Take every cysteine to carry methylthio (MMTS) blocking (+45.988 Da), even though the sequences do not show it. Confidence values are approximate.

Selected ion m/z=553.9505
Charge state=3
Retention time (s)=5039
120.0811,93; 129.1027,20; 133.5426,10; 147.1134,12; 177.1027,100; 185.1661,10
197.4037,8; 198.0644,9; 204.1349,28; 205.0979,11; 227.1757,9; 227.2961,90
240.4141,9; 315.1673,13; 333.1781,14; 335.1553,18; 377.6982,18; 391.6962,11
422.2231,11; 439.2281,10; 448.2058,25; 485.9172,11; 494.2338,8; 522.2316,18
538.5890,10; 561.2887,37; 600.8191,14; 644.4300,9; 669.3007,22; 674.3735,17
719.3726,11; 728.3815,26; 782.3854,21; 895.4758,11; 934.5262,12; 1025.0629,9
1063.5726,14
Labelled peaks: 147.11 (y1 +K), 204.13 (y2 +G), 333.18 (y3 +E), 448.21 (y4 +D), 561.29 (y5 +L), 674.37 (y6 +L), 934.53 (y8 +FL), 1063.57 (y9 +E), 600.82 (y10++ +H), 728.38 (y13++ +PGT), 205.10 (b2 +GF), 129.10 (y1-H2O), 315.17 (y3-H2O), 719.37 (y13-H2O++), 177.10 (a2), 227.18 (internal-LL), 522.23 (internal-PGTHE), 669.30 (internal-PGTHEF), 120.08 (imm(F))
Call: GFPGTHEFLLLDEGK
Match probability: 99%
Elemental formula: C77H114N18O23
Monoisotopic mass: 1658.8304 Da
Mass error: -0.5 ppm
Bonds covered: 10 of 14

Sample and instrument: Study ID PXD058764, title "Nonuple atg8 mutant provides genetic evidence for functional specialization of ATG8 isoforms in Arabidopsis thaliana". Derived from Arabidopsis thaliana. Conditions of this sample: strain: Col-0; material: seedlings, 7-day-old; extract: streptavidin pull-down of biotinylated proteins, on-bead trypsin digest. Protease: trypsin. Tandem mass spectra were obtained on Orbitrap Exploris 480 by means of HCD fragmentation.